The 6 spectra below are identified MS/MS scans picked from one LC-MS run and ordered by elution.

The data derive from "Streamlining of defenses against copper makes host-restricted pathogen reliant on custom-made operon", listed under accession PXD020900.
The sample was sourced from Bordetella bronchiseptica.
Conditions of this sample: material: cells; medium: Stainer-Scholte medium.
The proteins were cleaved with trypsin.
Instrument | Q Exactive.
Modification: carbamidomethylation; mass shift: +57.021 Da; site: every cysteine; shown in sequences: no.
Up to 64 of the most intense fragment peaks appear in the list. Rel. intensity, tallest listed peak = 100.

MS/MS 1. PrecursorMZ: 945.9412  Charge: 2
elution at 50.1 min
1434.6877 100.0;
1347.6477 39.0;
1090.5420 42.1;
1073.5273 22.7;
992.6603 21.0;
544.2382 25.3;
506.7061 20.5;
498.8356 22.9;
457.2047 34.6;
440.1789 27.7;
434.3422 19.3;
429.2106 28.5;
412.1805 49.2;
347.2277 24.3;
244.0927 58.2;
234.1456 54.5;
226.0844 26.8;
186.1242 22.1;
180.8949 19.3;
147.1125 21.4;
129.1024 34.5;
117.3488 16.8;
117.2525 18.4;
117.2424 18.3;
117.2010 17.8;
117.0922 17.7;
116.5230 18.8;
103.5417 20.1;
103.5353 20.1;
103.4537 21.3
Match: GGENVSGAEGESNREALSK (0.90)
Explained peaks: 129.1024 -> y1-H2O; 147.1125 -> y1; 226.0844 -> b3-H2O; 234.1456 -> y2; 244.0927 -> b3; 347.2277 -> y3; 429.2106 -> a5; 440.1789 -> b5-NH3; 457.2047 -> b5; 544.2382 -> b6; 1073.5273 -> y10-NH3; 1090.5420 -> y10; 1347.6477 -> y13; 1434.6877 -> y14

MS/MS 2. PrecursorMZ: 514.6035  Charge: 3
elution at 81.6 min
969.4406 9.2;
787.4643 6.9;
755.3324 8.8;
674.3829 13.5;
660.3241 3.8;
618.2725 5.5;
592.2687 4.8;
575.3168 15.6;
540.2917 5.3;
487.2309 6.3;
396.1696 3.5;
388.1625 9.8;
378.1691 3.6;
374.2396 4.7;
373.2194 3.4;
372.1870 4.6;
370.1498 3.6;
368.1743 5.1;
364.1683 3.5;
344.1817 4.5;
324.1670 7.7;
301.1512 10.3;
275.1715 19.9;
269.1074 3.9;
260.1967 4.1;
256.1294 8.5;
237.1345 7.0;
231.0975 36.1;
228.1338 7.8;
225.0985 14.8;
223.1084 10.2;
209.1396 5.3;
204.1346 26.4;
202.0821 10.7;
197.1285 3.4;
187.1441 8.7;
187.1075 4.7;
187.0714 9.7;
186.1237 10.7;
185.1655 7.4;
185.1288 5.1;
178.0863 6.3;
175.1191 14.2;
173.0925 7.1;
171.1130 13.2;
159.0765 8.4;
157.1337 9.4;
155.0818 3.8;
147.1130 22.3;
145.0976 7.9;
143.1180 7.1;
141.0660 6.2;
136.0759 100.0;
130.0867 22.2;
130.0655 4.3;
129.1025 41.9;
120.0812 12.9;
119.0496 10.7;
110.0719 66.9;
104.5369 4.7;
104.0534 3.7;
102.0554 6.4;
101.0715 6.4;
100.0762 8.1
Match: YSHVMHLVSNVAGK (0.99)
Explained peaks: 104.0534 -> immonium M; 110.0719 -> immonium H; 129.1025 -> y1-H2O; 130.0867 -> y1-NH3; 136.0759 -> immonium Y; 143.1180 -> internal VA-CO; 147.1130 -> y1; 171.1130 -> internal VA; 186.1237 -> y2-H2O; 187.1075 -> y2-NH3; 202.0821 -> internal SN; 204.1346 -> y2; 209.1396 -> internal HV-CO; 223.1084 -> a2; 225.0985 -> internal SH; 228.1338 -> internal VAG; 237.1345 -> internal HV; 269.1074 -> internal MH; 275.1715 -> y3; 301.1512 -> internal VSN; 324.1670 -> internal SHV; 368.1743 -> internal HVM; 370.1498 -> b3-H2O; 372.1870 -> internal SNVA; 374.2396 -> y4; 378.1691 -> b6++; 388.1625 -> b3; 487.2309 -> b4; 575.3168 -> y6; 618.2725 -> b5; 674.3829 -> y7; 755.3324 -> b6; 787.4643 -> y8

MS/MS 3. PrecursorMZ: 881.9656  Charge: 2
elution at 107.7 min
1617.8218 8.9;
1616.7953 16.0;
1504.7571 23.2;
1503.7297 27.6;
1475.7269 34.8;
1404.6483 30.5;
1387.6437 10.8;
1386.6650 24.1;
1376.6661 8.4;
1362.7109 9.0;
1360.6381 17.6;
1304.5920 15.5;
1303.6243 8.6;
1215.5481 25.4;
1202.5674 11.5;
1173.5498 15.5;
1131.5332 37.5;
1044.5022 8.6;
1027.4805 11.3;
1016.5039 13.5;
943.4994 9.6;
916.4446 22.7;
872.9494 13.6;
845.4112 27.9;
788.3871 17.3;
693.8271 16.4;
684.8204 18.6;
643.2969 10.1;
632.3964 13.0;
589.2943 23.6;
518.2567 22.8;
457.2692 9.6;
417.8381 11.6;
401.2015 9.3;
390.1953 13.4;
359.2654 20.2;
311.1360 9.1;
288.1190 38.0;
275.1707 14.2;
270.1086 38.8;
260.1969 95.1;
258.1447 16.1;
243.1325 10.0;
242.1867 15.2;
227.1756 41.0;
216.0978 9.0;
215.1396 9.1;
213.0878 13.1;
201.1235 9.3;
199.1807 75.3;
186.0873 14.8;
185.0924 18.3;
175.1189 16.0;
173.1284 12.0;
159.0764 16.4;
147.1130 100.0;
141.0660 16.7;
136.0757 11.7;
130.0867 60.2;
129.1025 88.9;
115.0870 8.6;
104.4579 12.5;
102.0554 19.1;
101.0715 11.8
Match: ASEISSGRVEDATTVLK (0.99)
Explained peaks: 102.0554 -> immonium E; 129.1025 -> y1-H2O; 130.0867 -> y1-NH3; 141.0660 -> b2-H2O; 147.1130 -> y1; 159.0764 -> b2; 173.1284 -> internal IS-CO; 201.1235 -> internal IS; 215.1396 -> internal EI-CO; 242.1867 -> y2-H2O; 243.1325 -> internal EI; 260.1969 -> y2; 270.1086 -> b3-H2O; 288.1190 -> b3; 359.2654 -> y3; 401.2015 -> b4; 632.3964 -> y6; 643.2969 -> b13-H2O++; 693.8271 -> b14-H2O++; 788.3871 -> b8; 872.9494 -> precursor-H2O++; 1016.5039 -> b10; 1131.5332 -> b11; 1202.5674 -> b12; 1303.6243 -> b13; 1362.7109 -> y13; 1376.6661 -> a14; 1386.6650 -> b14-H2O; 1387.6437 -> b14-NH3; 1404.6483 -> b14; 1475.7269 -> a15; 1503.7297 -> b15; 1616.7953 -> b16
Likely also present: LIETMEQAGAQAGADQK (2+, m/z 880.93): 227.1756 -> b2; 275.1707 -> y2; 390.1953 -> y3; 457.2692 -> b4; 518.2567 -> y5; 589.2943 -> y6; 845.4112 -> b7; 916.4446 -> b8; 1044.5022 -> b10; 1173.5498 -> y12; 1304.5920 -> y13

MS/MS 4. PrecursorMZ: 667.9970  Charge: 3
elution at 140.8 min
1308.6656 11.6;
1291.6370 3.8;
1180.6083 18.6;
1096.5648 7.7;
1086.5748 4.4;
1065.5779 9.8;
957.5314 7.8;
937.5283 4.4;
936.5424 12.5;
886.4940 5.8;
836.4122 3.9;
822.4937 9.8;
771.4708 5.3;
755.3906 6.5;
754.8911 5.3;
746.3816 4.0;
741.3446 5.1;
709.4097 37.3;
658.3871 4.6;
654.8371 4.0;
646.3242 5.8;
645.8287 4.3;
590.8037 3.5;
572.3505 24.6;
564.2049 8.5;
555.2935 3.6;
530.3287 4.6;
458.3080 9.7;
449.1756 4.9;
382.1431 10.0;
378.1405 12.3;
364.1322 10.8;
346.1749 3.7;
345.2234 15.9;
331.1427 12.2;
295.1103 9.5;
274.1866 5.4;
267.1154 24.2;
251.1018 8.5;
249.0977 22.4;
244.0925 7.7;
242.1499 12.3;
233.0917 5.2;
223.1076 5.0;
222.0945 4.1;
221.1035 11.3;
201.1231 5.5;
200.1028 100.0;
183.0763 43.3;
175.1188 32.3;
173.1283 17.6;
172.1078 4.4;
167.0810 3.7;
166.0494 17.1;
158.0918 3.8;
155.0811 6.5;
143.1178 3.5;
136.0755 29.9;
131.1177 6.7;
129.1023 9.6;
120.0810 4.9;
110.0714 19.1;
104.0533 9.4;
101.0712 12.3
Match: AQMYSLQDENIHNIAVR (0.99)
Explained peaks: 101.0712 -> immonium Q; 104.0533 -> immonium M; 110.0714 -> immonium H; 136.0755 -> immonium Y; 158.0918 -> y1-NH3; 172.1078 -> a2; 173.1283 -> internal SL-CO; 175.1188 -> y1; 183.0763 -> b2-NH3; 200.1028 -> b2; 201.1231 -> internal SL; 223.1076 -> internal YS-CO; 233.0917 -> internal YS-H2O; 242.1499 -> internal LQ; 244.0925 -> internal QD; 251.1018 -> internal YS; 267.1154 -> internal MY-CO; 274.1866 -> y2; 295.1103 -> internal MY; 331.1427 -> b3; 345.2234 -> y3; 364.1322 -> internal MYS-H2O; 382.1431 -> internal MYS; 458.3080 -> y4; 572.3505 -> y5; 590.8037 -> y10++; 645.8287 -> y11-H2O++; 646.3242 -> y11-NH3++; 654.8371 -> y11++; 709.4097 -> y6; 746.3816 -> y13-NH3++; 754.8911 -> y13++; 755.3906 -> y13++ isotope; 822.4937 -> y7; 936.5424 -> y8; 1065.5779 -> y9; 1180.6083 -> y10; 1291.6370 -> y11-NH3; 1308.6656 -> y11

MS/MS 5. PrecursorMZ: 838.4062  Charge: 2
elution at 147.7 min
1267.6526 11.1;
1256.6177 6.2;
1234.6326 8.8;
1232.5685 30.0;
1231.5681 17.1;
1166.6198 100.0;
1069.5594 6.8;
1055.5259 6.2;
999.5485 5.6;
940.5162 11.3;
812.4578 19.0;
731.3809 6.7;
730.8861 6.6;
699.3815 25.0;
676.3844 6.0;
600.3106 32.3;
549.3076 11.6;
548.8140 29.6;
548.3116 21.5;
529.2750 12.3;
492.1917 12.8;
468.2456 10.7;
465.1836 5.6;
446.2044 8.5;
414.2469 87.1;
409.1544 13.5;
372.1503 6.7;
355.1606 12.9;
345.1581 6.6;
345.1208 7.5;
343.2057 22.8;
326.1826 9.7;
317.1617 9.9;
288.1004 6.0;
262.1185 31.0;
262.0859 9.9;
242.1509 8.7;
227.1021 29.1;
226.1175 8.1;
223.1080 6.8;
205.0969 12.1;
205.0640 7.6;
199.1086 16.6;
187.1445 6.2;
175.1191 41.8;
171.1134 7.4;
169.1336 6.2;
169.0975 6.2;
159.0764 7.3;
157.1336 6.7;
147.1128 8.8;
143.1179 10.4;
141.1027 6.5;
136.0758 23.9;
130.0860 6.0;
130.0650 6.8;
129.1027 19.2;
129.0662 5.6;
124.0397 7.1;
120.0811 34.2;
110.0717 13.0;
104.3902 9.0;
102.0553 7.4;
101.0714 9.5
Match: FGGM[+15.9949]TPEQLVADAPAR (0.99)
Explained peaks: 101.0714 -> immonium Q; 102.0553 -> immonium E; 120.0811 -> immonium F; 141.1027 -> internal AP-CO; 143.1179 -> internal VA-CO; 169.0975 -> internal AP; 171.1134 -> internal VA; 175.1191 -> y1; 199.1086 -> internal TP; 205.0640 -> internal GM[+15.9949]; 205.0969 -> b2; 227.1021 -> internal PE; 242.1509 -> internal QL; 262.0859 -> internal GGM[+15.9949]; 262.1185 -> b3; 326.1826 -> y3-NH3; 343.2057 -> y3; 345.1581 -> b4-CH4SO; 355.1606 -> internal PEQ; 409.1544 -> b4; 414.2469 -> y4; 446.2044 -> b5-CH4SO; 468.2456 -> internal PEQL; 492.1917 -> b5-H2O; 529.2750 -> y5; 600.3106 -> y6; 699.3815 -> y7; 812.4578 -> y8; 940.5162 -> y9; 1069.5594 -> y10; 1166.6198 -> y11; 1267.6526 -> y12

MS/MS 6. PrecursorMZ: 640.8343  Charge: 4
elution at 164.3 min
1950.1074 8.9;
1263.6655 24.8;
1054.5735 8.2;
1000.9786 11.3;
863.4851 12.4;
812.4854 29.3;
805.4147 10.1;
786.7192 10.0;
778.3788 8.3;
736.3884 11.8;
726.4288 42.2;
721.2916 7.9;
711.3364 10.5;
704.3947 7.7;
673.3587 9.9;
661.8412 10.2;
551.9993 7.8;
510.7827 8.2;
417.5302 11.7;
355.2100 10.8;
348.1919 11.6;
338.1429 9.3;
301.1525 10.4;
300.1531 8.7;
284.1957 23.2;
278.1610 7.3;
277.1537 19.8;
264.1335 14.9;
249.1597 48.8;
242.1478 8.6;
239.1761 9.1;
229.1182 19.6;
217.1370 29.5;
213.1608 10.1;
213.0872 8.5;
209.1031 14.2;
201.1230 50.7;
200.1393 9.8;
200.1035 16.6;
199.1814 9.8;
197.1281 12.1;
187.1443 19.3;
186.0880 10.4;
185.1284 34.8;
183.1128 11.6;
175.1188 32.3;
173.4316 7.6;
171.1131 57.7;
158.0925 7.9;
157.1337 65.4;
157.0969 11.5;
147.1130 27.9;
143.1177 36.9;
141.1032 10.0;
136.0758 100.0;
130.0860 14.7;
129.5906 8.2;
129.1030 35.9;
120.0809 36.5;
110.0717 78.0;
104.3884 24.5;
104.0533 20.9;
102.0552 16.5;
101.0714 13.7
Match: VALYIGSNAAEAHPVSMLHMLHAK (0.90)
Explained peaks: 102.0552 -> immonium E; 104.0533 -> immonium M; 110.0717 -> immonium H; 129.1030 -> y1-H2O; 130.0860 -> y1-NH3; 136.0758 -> immonium Y; 143.1177 -> a2; 147.1130 -> y1; 171.1131 -> b2; 200.1393 -> y2-H2O; 201.1230 -> y2-NH3; 284.1957 -> b3; 338.1429 -> internal EAH; 348.1919 -> internal ALY; 355.2100 -> y3; 704.3947 -> b7; 736.3884 -> y6; 805.4147 -> b23+++; 1000.9786 -> y19++; 1263.6655 -> y11